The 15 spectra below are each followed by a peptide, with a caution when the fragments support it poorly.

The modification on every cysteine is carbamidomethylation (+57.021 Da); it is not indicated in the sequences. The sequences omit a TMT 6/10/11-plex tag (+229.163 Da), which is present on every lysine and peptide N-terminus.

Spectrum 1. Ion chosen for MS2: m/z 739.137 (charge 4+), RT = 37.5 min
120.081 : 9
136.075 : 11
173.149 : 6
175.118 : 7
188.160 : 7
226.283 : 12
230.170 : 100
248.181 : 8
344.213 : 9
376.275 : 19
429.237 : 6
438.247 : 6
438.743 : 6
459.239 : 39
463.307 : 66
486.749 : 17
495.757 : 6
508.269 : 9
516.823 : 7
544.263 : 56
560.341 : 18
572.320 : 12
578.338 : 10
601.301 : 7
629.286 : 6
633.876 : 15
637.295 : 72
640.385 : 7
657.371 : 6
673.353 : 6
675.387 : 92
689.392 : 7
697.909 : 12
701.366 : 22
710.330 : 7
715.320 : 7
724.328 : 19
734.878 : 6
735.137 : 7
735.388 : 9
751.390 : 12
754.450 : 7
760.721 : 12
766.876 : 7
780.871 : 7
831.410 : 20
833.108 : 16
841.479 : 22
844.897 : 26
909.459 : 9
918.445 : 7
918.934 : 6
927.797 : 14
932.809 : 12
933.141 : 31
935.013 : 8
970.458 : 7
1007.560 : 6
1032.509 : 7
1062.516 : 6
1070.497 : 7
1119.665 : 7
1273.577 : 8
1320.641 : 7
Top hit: no confident match
Precursor neutral mass: 2952.519 Da

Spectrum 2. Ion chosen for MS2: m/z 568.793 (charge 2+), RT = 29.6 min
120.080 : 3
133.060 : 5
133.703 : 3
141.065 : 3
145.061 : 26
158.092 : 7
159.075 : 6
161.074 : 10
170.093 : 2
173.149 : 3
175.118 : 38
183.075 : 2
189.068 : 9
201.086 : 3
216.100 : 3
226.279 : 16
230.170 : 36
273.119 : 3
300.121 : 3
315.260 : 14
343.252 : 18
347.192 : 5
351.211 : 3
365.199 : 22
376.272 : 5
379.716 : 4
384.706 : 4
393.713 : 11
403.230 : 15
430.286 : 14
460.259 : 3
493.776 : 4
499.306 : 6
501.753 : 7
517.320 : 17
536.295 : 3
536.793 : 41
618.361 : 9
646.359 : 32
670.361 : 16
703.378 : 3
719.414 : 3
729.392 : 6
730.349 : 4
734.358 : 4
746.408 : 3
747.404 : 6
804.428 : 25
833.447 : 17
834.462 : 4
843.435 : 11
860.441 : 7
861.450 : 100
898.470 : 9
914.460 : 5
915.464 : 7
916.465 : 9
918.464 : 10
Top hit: unassigned
Precursor neutral mass: 1135.571 Da

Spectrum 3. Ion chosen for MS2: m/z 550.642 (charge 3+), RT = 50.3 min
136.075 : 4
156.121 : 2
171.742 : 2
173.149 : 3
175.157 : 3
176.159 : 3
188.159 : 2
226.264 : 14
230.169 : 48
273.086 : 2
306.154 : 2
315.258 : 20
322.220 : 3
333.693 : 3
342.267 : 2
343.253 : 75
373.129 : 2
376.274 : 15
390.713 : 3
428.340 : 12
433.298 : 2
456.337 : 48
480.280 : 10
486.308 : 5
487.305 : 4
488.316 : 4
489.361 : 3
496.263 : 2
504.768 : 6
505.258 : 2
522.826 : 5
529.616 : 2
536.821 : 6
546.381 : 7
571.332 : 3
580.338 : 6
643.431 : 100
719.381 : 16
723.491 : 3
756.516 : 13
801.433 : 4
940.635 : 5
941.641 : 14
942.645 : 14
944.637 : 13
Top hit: LCSSCGLPLGK (70%)
Precursor neutral mass: 1648.904 Da
Fragment matches:
136.075 : 4 n/a
156.121 : 2 n/a
171.742 : 2 n/a
173.149 : 3 n/a
175.157 : 3 n/a
176.159 : 3 n/a
188.159 : 2 n/a
226.264 : 14 n/a
230.169 : 48 cleaved tag
273.086 : 2 n/a
306.154 : 2 n/a
315.258 : 20 a1
322.220 : 3 y4 2+
333.693 : 3 n/a
342.267 : 2 n/a
343.253 : 75 b1
373.129 : 2 n/a
376.274 : 15 y1
390.713 : 3 n/a
428.340 : 12 n/a
433.298 : 2 y2
456.337 : 48 n/a
480.280 : 10 n/a
486.308 : 5 n/a
487.305 : 4 n/a
488.316 : 4 n/a
489.361 : 3 n/a
496.263 : 2 n/a
504.768 : 6 n/a
505.258 : 2 n/a
522.826 : 5 n/a
529.616 : 2 n/a
536.821 : 6 n/a
546.381 : 7 y3
571.332 : 3 n/a
580.338 : 6 n/a
643.431 : 100 y4
719.381 : 16 n/a
723.491 : 3 n/a
756.516 : 13 y5
801.433 : 4 n/a
940.635 : 5 n/a
941.641 : 14 n/a
942.645 : 14 n/a
944.637 : 13 n/a

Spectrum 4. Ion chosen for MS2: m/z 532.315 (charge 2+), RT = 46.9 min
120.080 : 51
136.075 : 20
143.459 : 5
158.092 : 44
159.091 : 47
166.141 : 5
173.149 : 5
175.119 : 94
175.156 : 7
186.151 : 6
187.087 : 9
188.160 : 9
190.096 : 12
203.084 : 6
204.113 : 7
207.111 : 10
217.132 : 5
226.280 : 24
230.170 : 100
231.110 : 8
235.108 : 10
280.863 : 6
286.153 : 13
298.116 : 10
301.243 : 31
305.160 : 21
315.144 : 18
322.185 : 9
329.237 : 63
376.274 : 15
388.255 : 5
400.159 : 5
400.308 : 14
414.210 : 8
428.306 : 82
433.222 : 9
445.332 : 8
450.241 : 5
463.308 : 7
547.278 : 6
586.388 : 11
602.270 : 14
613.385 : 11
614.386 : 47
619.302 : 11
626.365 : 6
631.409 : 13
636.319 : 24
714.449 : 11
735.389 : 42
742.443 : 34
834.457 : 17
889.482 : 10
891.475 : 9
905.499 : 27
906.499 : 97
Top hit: unknown
Precursor neutral mass: 1062.615 Da

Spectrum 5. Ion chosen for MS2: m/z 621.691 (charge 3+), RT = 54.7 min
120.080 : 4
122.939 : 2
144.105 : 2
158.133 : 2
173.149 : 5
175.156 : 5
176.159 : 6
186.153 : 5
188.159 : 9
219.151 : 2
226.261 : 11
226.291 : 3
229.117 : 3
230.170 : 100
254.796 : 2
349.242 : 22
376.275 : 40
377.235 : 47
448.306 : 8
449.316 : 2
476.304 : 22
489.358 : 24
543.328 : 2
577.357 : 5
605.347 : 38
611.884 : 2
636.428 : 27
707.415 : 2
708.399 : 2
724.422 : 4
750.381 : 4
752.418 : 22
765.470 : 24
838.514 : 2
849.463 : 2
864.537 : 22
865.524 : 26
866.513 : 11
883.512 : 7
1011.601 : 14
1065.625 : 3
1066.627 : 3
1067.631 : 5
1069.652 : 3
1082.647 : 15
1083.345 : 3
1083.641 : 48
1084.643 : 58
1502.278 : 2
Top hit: unknown
Precursor neutral mass: 1862.051 Da

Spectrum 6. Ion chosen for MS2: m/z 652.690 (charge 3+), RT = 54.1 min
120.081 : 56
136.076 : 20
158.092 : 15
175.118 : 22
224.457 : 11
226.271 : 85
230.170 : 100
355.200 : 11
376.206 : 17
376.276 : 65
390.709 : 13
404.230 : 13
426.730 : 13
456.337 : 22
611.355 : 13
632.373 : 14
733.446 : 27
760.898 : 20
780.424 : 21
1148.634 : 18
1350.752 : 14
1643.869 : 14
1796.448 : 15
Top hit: unidentified
Precursor neutral mass: 1955.048 Da

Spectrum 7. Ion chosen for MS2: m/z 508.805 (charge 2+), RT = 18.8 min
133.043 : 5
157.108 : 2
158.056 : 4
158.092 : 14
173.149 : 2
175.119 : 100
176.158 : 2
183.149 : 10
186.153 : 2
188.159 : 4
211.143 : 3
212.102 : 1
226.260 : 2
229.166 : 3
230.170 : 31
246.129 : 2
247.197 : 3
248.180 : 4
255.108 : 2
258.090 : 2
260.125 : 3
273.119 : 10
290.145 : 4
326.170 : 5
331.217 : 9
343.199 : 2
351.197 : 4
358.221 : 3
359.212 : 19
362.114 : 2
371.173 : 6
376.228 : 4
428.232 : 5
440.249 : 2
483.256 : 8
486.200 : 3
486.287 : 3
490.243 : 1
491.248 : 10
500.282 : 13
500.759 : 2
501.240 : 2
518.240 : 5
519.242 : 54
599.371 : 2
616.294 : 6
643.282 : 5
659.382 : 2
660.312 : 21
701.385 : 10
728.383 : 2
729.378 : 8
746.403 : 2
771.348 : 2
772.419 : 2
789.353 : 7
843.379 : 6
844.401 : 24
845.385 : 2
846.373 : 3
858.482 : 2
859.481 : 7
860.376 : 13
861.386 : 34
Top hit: no peptide assigned
Precursor neutral mass: 1015.595 Da

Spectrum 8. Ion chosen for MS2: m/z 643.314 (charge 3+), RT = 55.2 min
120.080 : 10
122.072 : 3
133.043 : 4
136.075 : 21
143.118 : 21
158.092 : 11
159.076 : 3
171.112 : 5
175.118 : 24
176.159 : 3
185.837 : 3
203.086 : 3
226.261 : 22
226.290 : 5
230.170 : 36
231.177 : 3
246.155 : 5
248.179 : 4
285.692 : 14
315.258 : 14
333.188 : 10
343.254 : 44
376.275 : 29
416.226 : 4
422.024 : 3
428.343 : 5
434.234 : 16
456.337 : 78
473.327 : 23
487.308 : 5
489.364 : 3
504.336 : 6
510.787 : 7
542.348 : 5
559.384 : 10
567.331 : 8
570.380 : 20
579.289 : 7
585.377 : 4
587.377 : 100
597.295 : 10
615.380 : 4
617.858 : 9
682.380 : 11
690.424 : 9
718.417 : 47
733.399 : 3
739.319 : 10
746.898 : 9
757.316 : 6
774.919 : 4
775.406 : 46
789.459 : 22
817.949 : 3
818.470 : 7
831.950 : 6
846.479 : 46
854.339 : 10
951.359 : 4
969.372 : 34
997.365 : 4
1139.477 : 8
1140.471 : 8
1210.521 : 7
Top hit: unknown
Precursor neutral mass: 1926.920 Da

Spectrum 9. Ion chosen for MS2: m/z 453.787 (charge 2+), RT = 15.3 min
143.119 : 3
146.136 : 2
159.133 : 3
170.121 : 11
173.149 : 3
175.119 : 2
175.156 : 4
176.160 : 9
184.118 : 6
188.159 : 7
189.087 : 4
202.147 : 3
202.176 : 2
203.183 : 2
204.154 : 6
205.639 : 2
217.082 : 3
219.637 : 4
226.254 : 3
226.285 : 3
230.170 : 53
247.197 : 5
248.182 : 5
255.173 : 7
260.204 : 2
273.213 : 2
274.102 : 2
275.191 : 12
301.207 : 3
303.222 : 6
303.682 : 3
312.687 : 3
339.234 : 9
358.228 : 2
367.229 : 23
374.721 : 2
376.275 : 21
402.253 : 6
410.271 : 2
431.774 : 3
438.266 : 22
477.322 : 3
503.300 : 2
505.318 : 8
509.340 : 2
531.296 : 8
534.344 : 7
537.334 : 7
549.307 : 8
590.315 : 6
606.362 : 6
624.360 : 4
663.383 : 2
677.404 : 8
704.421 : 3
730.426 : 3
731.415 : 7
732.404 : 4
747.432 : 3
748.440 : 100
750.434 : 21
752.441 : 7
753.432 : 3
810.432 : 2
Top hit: no confident match
Precursor neutral mass: 905.559 Da

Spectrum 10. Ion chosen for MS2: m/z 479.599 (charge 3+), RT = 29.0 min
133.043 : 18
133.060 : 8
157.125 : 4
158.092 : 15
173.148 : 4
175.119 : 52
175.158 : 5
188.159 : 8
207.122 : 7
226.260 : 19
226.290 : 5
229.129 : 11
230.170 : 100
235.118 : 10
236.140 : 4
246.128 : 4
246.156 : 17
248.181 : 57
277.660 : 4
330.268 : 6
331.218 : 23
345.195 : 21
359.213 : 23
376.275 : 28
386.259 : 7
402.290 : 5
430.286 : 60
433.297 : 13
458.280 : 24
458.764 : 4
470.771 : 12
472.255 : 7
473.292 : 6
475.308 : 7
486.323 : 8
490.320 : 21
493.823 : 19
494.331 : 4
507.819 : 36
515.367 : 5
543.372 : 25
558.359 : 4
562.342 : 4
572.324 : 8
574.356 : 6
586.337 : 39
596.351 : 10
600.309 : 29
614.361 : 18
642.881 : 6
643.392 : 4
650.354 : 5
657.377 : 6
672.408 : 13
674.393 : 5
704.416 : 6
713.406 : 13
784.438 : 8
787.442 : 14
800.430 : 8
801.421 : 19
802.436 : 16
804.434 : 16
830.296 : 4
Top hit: TVIEDCNK (95%)
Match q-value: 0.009; Organism: Homo sapiens; Precursor neutral mass: 1435.775 Da
Fragment matches:
133.043 : 18 Imm-C(cam)
133.060 : 8 n/a
157.125 : 4 n/a
158.092 : 15 n/a
173.148 : 4 n/a
175.119 : 52 n/a
175.158 : 5 n/a
188.159 : 8 n/a
207.122 : 7 n/a
226.260 : 19 n/a
226.290 : 5 n/a
229.129 : 11 n/a
230.170 : 100 cleaved tag
235.118 : 10 n/a
236.140 : 4 n/a
246.128 : 4 n/a
246.156 : 17 n/a
248.181 : 57 n/a
277.660 : 4 n/a
330.268 : 6 n/a
331.218 : 23 b1
345.195 : 21 n/a
359.213 : 23 n/a
376.275 : 28 y1
386.259 : 7 n/a
402.290 : 5 a2
430.286 : 60 b2
433.297 : 13 n/a
458.280 : 24 n/a
458.764 : 4 n/a
470.771 : 12 n/a
472.255 : 7 n/a
473.292 : 6 y2-NH3
475.308 : 7 n/a
486.323 : 8 n/a
490.320 : 21 y2
493.823 : 19 n/a
494.331 : 4 n/a
507.819 : 36 n/a
515.367 : 5 a3
543.372 : 25 b3
558.359 : 4 n/a
562.342 : 4 n/a
572.324 : 8 n/a
574.356 : 6 n/a
586.337 : 39 n/a
596.351 : 10 n/a
600.309 : 29 n/a
614.361 : 18 n/a
642.881 : 6 n/a
643.392 : 4 n/a
650.354 : 5 y3
657.377 : 6 n/a
672.408 : 13 b4
674.393 : 5 n/a
704.416 : 6 n/a
713.406 : 13 n/a
784.438 : 8 n/a
787.442 : 14 b5
800.430 : 8 n/a
801.421 : 19 n/a
802.436 : 16 n/a
804.434 : 16 n/a
830.296 : 4 n/a

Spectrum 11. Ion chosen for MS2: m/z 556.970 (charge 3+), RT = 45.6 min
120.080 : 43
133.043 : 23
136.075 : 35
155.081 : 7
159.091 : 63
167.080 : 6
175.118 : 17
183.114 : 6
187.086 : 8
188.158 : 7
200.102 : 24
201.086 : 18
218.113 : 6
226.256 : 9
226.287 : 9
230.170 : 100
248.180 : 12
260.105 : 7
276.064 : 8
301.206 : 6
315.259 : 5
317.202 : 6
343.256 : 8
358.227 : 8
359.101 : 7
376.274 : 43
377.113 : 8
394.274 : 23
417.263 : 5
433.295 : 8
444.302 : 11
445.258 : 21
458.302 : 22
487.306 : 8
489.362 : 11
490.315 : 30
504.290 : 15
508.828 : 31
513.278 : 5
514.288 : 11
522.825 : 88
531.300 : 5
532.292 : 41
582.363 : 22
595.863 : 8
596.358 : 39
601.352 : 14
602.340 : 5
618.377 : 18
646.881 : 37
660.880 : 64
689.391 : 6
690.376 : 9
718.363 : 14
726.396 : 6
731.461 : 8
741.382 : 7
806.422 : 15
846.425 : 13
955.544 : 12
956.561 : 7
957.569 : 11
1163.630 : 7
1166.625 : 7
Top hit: SLKQEFEMQA (85%)
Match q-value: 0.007; Organism: Homo sapiens; Precursor neutral mass: 1667.888 Da
Fragment matches:
120.080 : 43 Imm-F
133.043 : 23 n/a
136.075 : 35 n/a
155.081 : 7 n/a
159.091 : 63 n/a
167.080 : 6 n/a
175.118 : 17 n/a
183.114 : 6 n/a
187.086 : 8 n/a
188.158 : 7 n/a
200.102 : 24 y2-H2O
201.086 : 18 y2-NH3
218.113 : 6 y2
226.256 : 9 n/a
226.287 : 9 n/a
230.170 : 100 cleaved tag
248.180 : 12 n/a
260.105 : 7 n/a
276.064 : 8 n/a
301.206 : 6 n/a
315.259 : 5 n/a
317.202 : 6 b1
343.256 : 8 n/a
358.227 : 8 n/a
359.101 : 7 n/a
376.274 : 43 n/a
377.113 : 8 n/a
394.274 : 23 b3 2+
417.263 : 5 n/a
433.295 : 8 n/a
444.302 : 11 n/a
445.258 : 21 n/a
458.302 : 22 b4 2+
487.306 : 8 n/a
489.362 : 11 n/a
490.315 : 30 n/a
504.290 : 15 n/a
508.828 : 31 n/a
513.278 : 5 n/a
514.288 : 11 n/a
522.825 : 88 b5 2+
531.300 : 5 n/a
532.292 : 41 n/a
582.363 : 22 n/a
595.863 : 8 n/a
596.358 : 39 b6 2+
601.352 : 14 n/a
602.340 : 5 n/a
618.377 : 18 n/a
646.881 : 37 n/a
660.880 : 64 b7 2+
689.391 : 6 n/a
690.376 : 9 n/a
718.363 : 14 n/a
726.396 : 6 b8 2+
731.461 : 8 n/a
741.382 : 7 n/a
806.422 : 15 n/a
846.425 : 13 n/a
955.544 : 12 n/a
956.561 : 7 n/a
957.569 : 11 n/a
1163.630 : 7 n/a
1166.625 : 7 n/a

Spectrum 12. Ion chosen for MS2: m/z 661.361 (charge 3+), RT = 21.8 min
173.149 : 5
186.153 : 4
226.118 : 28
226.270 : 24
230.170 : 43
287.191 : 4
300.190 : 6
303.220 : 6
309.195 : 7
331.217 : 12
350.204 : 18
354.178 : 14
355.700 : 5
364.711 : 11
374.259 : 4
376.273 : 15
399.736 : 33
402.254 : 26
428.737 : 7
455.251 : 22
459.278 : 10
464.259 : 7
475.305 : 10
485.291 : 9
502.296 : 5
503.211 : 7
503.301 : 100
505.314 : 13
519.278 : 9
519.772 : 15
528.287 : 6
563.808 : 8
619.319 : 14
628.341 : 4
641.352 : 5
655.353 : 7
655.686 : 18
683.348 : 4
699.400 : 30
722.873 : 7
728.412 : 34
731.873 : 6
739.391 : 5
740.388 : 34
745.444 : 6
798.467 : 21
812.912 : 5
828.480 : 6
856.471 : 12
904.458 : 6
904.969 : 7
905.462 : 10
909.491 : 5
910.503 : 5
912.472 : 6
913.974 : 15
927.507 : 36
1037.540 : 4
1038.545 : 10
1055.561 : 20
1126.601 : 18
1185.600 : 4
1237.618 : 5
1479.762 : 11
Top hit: no reliable match
Precursor neutral mass: 1981.061 Da

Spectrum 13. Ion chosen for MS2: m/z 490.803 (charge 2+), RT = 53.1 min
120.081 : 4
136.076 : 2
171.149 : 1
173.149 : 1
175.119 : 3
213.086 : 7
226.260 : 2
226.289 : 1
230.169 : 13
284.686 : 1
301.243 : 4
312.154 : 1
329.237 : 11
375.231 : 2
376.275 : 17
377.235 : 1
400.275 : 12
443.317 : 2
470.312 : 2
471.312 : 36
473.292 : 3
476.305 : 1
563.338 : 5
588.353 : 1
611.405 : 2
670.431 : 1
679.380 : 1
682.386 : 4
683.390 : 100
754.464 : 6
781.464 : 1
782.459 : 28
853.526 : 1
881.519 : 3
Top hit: unidentified
Precursor neutral mass: 979.591 Da

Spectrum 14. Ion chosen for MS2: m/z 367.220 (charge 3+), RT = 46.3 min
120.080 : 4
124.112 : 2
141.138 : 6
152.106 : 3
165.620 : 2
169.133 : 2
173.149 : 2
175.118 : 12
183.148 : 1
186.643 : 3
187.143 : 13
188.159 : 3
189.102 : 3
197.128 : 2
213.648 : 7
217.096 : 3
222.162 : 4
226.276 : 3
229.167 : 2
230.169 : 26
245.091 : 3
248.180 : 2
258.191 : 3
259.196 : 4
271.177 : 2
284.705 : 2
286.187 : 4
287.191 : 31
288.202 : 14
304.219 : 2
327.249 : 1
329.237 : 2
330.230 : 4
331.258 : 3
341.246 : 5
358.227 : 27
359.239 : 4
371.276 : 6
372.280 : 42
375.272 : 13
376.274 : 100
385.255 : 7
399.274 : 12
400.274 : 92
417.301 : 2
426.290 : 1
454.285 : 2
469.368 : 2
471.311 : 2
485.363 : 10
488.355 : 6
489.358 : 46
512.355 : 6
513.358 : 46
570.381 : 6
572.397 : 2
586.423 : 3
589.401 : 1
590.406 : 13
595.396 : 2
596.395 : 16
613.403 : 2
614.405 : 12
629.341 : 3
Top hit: no reliable match
Precursor neutral mass: 1098.638 Da

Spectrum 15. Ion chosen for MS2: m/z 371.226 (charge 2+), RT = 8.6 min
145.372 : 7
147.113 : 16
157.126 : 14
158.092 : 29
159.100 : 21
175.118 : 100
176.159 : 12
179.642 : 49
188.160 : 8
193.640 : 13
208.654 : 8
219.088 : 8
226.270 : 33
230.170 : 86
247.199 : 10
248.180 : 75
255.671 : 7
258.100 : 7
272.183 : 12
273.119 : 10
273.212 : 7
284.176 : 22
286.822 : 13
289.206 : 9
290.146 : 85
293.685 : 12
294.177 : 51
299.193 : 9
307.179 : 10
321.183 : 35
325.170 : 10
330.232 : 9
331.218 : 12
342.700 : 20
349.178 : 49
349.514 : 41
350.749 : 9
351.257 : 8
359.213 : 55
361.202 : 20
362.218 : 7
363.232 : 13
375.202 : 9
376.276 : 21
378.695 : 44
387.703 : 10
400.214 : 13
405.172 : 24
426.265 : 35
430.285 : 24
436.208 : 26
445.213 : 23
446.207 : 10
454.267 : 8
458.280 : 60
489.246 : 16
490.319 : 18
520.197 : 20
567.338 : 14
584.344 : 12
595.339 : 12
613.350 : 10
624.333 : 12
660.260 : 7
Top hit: not identified
Precursor neutral mass: 740.437 Da

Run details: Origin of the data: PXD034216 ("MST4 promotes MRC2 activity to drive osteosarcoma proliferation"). Sample: Homo sapiens. Conditions of this sample: strain: SaOS-2; material: osteosarcoma cells; tmt mix: MST4 overexpression and empty vector control, three replicates each. Enzyme used for proteolysis: trypsin. The instrument was Orbitrap Fusion, and the fragmentation method was HCD.